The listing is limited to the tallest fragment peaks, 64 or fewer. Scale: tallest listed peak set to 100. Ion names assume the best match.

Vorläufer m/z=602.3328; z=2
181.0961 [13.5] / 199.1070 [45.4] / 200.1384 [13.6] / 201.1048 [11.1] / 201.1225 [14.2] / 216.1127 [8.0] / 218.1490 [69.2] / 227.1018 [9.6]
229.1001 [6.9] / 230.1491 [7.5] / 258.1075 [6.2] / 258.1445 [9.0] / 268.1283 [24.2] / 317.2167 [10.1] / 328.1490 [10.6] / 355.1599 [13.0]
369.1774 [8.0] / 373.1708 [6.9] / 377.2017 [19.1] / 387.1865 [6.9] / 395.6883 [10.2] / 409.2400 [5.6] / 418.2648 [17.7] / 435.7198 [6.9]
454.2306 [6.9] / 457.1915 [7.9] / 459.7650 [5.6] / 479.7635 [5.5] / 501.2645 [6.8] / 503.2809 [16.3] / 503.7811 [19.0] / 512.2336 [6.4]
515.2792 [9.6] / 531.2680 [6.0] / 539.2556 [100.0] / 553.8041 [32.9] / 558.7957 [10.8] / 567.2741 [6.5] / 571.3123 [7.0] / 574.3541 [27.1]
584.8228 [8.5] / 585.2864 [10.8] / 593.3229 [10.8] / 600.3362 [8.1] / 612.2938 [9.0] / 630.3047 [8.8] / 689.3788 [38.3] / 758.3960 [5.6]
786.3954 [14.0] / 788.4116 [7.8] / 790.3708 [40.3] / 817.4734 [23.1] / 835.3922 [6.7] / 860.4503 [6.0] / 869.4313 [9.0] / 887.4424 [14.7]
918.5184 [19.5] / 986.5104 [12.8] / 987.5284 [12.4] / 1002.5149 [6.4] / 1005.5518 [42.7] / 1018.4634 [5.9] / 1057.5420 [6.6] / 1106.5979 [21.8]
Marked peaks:
mz,ion
218.1490,y2+ +AK
317.2167,y3+ +V
418.2648,y4+ +T
574.3541,y6+ +GV
689.3788,y7+ +D
817.4734,y8+ +K
409.2400,y8++
918.5184,y9+ +T
459.7650,y9++
1005.5518,y10+ +S
503.2809,y10++
1106.5979,y11+ +T
553.8041,y11++
199.1070,b2+ +PT
387.1865,b4+ +ST
515.2792,b5+ +K
630.3047,b6+ +D
786.3954,b8+ +GV
887.4424,b9+ +T
986.5104,b10+ +V
1057.5420,b11+ +A
200.1384,y2-H2O+
201.1225,y2-NH3+
181.0961,b2-H2O+
268.1283,b3-H2O+
369.1774,b4-H2O+
612.2938,b6-H2O+
869.4313,b9-H2O+
258.1445,a3+
758.3960,a8+
593.3229,precursor-H2O++
230.1491,int TK
373.1708,int DGVT
503.7811,y10++ M+1
Best hit: PTSTKDGVTVAK (0.99)
Monoisotopic mass: 1202.6507 Da
Error: +0.3 ppm
Matched intensity: 61%
Bond coverage: 10 of 11
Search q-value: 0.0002
Source protein: Chaperonin GroEL (groEL, Q8KF02)
Residues: 47-58
Neutral mass: 1202.651 Da
Specificity: one end was not made by the enzyme
Residues the ladder does not order: G7-V8

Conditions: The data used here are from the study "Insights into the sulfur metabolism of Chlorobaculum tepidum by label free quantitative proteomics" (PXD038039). The origin of the sample is Chlorobaculum tepidum TLS. Experimental condition: material: whole cell lysate; time: 40 hours post incubation. Peptides were produced with trypsin as the protease. Ion dissociation was performed by HCD.